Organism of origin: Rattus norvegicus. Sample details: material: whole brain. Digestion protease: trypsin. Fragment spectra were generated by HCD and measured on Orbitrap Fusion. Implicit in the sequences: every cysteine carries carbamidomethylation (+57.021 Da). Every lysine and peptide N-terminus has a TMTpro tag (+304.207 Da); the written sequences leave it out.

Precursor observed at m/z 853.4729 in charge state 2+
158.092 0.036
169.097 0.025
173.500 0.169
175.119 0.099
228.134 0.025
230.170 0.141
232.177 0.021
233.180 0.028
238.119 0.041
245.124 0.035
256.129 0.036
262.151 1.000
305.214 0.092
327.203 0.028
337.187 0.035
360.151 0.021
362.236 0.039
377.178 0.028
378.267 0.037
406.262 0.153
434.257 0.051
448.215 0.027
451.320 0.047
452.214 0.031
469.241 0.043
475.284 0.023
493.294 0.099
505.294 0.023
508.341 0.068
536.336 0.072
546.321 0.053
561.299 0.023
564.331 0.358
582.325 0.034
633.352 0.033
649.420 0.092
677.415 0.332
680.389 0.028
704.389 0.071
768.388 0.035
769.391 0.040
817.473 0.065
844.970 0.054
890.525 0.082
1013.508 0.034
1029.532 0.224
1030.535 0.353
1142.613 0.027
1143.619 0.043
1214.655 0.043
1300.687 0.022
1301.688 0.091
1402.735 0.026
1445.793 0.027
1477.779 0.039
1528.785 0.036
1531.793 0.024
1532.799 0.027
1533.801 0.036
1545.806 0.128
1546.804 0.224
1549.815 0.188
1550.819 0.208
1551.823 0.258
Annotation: {"y1 +R": 175.119, "y2 +S": 262.151, "y3 +D": 377.178, "y4 +A": 448.215, "y5 +L": 561.299, "y10": 1029.532, "y11 +I": 1142.613, "y13 +SA": 1300.687, "b1 +T": 406.262, "b2 +S": 493.294, "b3 +A": 564.331, "b4 +I": 677.415, "y1-NH3": 158.092, "y2-NH3": 245.124, "y3-NH3": 360.151, "b2-H2O": 475.284, "b3-H2O": 546.321, "a1": 378.267, "a3": 536.336, "a4": 649.420, "int PA": 169.097, "int NL": 228.134, "int PAS-H2O": 238.119, "int PAS": 256.129, "int VNL": 327.203, "int PASVN": 469.241, "int PASVNL": 582.325, "cleaved tag": 305.214}
Best match: TSAIPASVNLADSR (confidence 99%)
Modifications: only the fixed ones | Formula: C66[13C]7H125N19[15N]2O25 | Precursor mass error: -1.1 ppm | Explained intensity: 52% | Bond coverage: 9 of 13 | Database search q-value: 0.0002 | Order not fixed by the main ion series: P5-N9